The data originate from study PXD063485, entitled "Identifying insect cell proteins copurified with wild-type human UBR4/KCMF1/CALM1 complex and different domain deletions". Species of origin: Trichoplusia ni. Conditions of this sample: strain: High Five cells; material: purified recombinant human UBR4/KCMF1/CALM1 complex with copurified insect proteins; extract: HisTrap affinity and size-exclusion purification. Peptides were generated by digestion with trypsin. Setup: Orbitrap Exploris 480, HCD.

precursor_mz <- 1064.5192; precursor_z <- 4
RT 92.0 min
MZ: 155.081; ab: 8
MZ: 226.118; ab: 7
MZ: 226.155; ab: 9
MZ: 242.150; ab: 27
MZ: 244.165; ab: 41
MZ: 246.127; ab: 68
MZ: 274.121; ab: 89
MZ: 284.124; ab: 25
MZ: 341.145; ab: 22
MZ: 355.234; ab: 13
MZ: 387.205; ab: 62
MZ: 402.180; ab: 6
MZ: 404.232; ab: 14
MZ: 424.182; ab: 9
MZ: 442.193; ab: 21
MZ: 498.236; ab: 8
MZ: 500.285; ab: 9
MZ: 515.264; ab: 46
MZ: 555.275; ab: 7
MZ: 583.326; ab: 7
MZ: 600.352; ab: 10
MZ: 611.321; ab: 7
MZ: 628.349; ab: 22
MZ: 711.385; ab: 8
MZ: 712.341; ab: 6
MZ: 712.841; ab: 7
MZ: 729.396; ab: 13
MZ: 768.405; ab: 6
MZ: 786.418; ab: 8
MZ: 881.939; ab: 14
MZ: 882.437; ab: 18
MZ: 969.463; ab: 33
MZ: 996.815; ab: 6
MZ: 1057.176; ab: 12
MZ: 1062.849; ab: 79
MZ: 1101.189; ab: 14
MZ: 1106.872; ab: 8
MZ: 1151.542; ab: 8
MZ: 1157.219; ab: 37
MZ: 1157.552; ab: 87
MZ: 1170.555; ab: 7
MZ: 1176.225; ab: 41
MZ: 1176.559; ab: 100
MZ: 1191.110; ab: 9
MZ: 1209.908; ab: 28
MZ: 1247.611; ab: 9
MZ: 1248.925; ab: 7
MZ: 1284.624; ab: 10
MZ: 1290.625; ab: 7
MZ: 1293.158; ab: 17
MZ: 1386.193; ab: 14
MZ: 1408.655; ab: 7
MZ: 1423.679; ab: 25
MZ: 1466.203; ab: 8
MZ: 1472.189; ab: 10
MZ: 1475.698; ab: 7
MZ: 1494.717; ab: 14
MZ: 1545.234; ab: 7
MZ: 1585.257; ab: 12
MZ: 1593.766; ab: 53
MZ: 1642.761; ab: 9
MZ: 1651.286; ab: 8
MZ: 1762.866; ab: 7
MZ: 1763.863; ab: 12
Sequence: C[Carbamidomethyl]LLQLTGPADPTGC[Carbamidomethyl]GEGFSYLRVPNKPTQQPNEEQQPK [near certain, 99%]
Modifications: carbamidomethylation on C1 and carbamidomethylation on C14
Explained intensity: 89%
Bonds covered: 19 of 37
Protein's organism: Trichoplusia ni
Order not shown by the fragments: C1-L2, P8-A9, G15-E16, G17-F18, S19-V23, P24-K26, P27-Q30, P31-E34, P37-K38
Matched peaks:
155.081 int. GP
226.118 int. QP
226.155 y2-H2O
242.150 int. LQ
244.165 y2
246.127 a2
274.121 b2
284.124 int. PAD
341.145 int. PNE
355.234 int. LLQ
387.205 b3
498.236 b4-NH3
500.285 y4
515.264 b4
600.352 a5
611.321 b5-NH3
628.349 b5
711.385 b6-H2O
712.341 y12++
712.841 y12++ M+1
729.396 b6
768.405 b7-H2O
786.418 b7
881.939 y15++
882.437 y15++ M+1
969.463 y8
996.815 y26+++
1062.849 y28+++
1101.189 y29+++
1157.219 y31+++
1157.552 y31+++ M+1
1176.225 y32+++
1176.559 y32+++ M+1
1191.110 y20++
1209.908 y33+++
1247.611 y34+++
1293.158 y22++
1386.193 y24++
1423.679 y12
1466.203 y25++
1494.717 y26++
1545.234 y27++
1585.257 y28-NH3++
1593.766 y28++
1642.761 y29-NH3++
1651.286 y29++
1762.866 y15
1763.863 y15 M+1